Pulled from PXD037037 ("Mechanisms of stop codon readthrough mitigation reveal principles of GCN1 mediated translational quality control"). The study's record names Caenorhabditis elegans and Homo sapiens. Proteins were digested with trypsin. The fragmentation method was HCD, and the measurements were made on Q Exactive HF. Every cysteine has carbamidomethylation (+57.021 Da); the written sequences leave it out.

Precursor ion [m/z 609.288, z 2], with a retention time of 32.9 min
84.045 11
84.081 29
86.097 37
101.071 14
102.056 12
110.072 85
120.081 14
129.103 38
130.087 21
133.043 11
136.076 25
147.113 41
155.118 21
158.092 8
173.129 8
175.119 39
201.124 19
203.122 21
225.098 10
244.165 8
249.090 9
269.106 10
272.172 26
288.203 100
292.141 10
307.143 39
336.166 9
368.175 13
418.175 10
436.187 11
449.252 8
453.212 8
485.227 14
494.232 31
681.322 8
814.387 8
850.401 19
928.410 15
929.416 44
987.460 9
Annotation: 147.113 -> y1 +K | 307.143 -> y2 +C | 436.187 -> y3 +E | 850.401 -> y7 | 987.460 -> y8 +H | 494.232 -> y8^2 | 368.175 -> b3 +VMH | 129.103 -> y1-18 | 130.087 -> y1-17 | 418.175 -> y3-18 | 485.227 -> y8-18^2 | 203.122 -> a2 | 225.098 -> HS internal | 269.106 -> MH internal | 453.212 -> HSDI internal | 84.045 -> imm E-18 | 84.081 -> imm K-17 | 86.097 -> imm L/I | 102.056 -> imm E | 110.072 -> imm H | 133.043 -> imm C(cam)
Shortlist:
#1 VMHSDIVECK, probability 0.99
Modifications: only the fixed ones
Chemical formula: C50H84N14O17S2
Intensity explained: 55%
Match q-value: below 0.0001
Measured neutral mass: 1216.561 Da
Stretches of unproven order: V1-M2, S4-V7